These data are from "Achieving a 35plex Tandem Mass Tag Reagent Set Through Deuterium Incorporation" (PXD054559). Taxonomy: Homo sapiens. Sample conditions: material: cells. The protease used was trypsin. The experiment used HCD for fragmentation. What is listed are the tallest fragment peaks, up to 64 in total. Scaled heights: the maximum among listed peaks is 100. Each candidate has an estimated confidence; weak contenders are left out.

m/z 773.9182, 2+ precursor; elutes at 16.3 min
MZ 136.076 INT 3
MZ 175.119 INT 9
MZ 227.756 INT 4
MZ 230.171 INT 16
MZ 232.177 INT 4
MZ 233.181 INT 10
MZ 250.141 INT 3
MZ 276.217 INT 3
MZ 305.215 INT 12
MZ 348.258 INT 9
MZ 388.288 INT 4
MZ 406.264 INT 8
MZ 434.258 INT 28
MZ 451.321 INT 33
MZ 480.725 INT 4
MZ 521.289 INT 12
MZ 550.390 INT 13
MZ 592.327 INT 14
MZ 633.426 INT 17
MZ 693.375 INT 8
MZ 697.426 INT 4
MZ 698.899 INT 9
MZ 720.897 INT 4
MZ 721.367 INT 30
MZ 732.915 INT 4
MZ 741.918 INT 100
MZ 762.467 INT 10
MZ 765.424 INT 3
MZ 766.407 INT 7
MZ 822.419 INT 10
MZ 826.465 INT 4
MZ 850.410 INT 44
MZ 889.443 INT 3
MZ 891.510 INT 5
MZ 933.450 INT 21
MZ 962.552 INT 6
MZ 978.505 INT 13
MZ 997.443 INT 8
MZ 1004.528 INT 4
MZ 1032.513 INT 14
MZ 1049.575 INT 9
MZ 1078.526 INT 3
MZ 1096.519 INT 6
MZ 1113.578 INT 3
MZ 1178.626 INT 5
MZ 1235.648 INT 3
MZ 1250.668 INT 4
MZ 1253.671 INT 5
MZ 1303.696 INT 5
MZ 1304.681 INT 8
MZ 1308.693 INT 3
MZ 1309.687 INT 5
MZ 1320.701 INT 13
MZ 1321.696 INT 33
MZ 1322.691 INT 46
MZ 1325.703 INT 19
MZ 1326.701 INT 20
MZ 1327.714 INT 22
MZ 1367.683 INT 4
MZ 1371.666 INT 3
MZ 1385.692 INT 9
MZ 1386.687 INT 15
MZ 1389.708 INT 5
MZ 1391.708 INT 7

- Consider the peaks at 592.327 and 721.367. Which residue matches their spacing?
  A residue mass of 129.043, that of glutamate (E), matches the observed gap of 129.040.

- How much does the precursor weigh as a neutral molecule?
  The value is 1545.822 Da, the product of (m/z − 1.00728) and 2.

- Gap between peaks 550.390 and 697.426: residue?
  The gap is 147.036, which matches methionine (M) with oxidation, residue mass 147.035.

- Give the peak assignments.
  whole tag (305.215), a1+ (406.264), b1+ (434.258), y1+ (451.321), b2+ (521.289), y2+ (550.390), b3+ (592.327), y3-CH4SO+ (633.426), a4+ (693.375), y3+ (697.426), b4+ (721.367), prec-CH4SO++ (741.918), y4-CH4SO+ (762.467), a5+ (822.419), y4+ (826.465), b5+ (850.410), y5-CH4SO+ (891.510), b6-CH4SO+ (933.450), y6-CH4SO+ (962.552), b6+ (997.443), b7-CH4SO+ (1032.513), y7-CH4SO+ (1049.575), b7+ (1096.519), y7+ (1113.578)

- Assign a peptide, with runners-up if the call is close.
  {"[TMTpro]-ESAEEM[Oxidation]VK[TMTpro]": "99%"}

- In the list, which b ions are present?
  b1, b2, b3, b4, b5, b6 and b7.

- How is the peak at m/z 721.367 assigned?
  The ion b4+ accounts for m/z 721.367: the first 4 residues (ESAE), charge 1+.

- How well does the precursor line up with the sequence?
  Computed m/z 773.9176, giving +0.8 ppm error.

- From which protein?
  ESF1 homolog (ESF1, Q9H501), residues 613 to 620.